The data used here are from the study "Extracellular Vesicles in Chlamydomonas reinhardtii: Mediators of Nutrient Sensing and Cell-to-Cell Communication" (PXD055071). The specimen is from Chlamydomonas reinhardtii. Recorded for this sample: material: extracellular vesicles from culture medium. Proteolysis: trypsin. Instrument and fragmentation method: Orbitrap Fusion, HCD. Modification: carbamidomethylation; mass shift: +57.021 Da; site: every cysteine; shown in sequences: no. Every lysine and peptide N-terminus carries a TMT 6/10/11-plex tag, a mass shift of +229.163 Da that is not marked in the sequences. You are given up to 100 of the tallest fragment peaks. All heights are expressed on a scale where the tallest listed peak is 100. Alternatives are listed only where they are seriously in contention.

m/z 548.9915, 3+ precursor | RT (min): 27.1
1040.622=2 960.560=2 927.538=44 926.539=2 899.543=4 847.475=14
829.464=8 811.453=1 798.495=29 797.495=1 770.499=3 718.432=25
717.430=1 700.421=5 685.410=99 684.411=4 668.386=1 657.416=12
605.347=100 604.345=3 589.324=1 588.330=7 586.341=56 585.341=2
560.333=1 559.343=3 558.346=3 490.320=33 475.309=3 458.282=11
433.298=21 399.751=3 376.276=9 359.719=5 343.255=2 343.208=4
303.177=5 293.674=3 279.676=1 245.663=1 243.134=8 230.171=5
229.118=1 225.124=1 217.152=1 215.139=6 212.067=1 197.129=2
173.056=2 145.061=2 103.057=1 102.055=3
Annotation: 376.28 is y(1), 433.30 is y(2), 217.15 is y(2)(2+), 490.32 is y(3), 245.66 is y(3)(2+), 605.35 is y(4), 303.18 is y(4)(2+), 718.43 is y(5), 359.72 is y(5)(2+), 847.48 is y(6), 960.56 is y(7), 343.26 is b(1), 458.28 is b(2), 586.34 is b(3), 685.41 is b(4), 798.50 is b(5), 927.54 is b(6), 1040.62 is b(7), 829.46 is y(6)-H2O, 585.34 is y(9)-H2O(2+), 668.39 is b(4)-NH3, 558.35 is a(3), 657.42 is a(4), 770.50 is a(5), 899.54 is a(6), 145.06 is int(N(deam)G-CO), 173.06 is int(N(deam)G), 215.14 is int(IE-CO), 225.12 is int(IE-H2O), 229.12 is int(LN(deam)), 243.13 is int(IE), 102.06 is immonium E, 230.17 is intact tag
Candidate: LDQVIELN(deam)GGK
P(correct): 0.99
Other candidates: none
Calculated monoisotopic mass: 1643.9500 Da; Bond coverage: 10 of 10; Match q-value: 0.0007; Order taken from the database: none